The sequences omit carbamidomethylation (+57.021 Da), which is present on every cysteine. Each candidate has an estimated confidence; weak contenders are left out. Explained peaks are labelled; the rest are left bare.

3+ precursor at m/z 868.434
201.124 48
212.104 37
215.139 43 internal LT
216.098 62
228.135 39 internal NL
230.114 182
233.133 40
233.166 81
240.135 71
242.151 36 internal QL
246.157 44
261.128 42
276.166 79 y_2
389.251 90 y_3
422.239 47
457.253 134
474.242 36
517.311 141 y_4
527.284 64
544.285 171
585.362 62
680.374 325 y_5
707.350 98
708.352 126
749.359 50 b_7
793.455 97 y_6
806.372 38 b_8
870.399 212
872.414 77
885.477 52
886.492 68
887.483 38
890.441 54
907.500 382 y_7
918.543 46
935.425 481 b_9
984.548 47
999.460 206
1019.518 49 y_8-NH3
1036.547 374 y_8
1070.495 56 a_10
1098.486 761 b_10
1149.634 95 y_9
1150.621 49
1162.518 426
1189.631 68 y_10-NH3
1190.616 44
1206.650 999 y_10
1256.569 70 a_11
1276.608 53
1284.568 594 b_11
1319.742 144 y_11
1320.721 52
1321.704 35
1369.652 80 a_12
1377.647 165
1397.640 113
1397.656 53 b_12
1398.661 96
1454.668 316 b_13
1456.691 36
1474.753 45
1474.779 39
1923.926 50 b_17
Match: RGFGTTEGEYWLGLENLYQLTR - 99%
PTMs: none
Chemical formula: C118H175N31O36
Monoisotopic mass: 2602.2816 Da
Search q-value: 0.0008
Precursor neutral mass: 2602.280 Da

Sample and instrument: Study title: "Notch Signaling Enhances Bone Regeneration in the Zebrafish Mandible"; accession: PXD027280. Organism(s): Danio rerio. The sample: material: regenerating mandible tissue. Proteolytic enzyme: trypsin. Instrument: Q Exactive HF. Fragments with a clear isotope pattern were recalculated as singly charged ions.